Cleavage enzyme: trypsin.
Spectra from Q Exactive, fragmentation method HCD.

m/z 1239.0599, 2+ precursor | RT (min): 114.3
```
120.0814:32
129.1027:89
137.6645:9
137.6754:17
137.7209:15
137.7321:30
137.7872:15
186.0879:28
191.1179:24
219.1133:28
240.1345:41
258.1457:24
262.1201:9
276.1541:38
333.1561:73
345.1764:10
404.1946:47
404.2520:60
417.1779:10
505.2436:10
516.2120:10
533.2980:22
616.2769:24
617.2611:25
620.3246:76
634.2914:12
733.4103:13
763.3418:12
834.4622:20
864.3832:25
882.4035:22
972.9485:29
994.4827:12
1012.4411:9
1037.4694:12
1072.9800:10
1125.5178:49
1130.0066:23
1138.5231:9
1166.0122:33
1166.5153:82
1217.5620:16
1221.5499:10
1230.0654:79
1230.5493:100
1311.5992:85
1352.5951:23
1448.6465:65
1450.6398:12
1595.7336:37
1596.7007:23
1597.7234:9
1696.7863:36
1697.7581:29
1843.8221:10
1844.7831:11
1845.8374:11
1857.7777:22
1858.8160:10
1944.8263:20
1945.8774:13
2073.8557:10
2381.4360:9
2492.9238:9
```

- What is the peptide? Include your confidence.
  AFNAETFTFHADMC[Carbamidomethyl]TLSEKEK (99%)

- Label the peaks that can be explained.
  276.15 -> y2; 404.25 -> y3; 533.30 -> y4; 620.32 -> y5; 733.41 -> y6; 834.46 -> y7; 994.48 -> y8; 1125.52 -> y9; 1311.60 -> y11; 1448.65 -> y12; 1595.73 -> y13; 1696.79 -> y14; 1843.82 -> y15; 972.95 -> y16++; 1037.47 -> y17++; 1072.98 -> y18++; 1130.01 -> y19++; 219.11 -> b2; 333.16 -> b3; 404.19 -> b4; 634.29 -> b6; 882.40 -> b8; 1166.52 -> b10; 1352.60 -> b12; 1857.78 -> b16; 1944.83 -> b17; 2073.86 -> b18; 1166.01 -> b20++; 129.10 -> y1-H2O; 258.15 -> y2-H2O; 516.21 -> b5-NH3; 616.28 -> b6-H2O; 617.26 -> b6-NH3; 763.34 -> b7-H2O; 864.38 -> b8-H2O; 1012.44 -> b9-NH3; 191.12 -> a2; 1230.07 -> prec-H2O++; 1230.55 -> prec-NH3++; 186.09 -> NA internal; 262.12 -> FN internal; 345.18 -> SEK internal; 120.08 -> immonium F

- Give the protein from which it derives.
  Albumin (ALB, Q28522), residues 517 to 537; the same sequence is also encoded elsewhere (other genes: 1).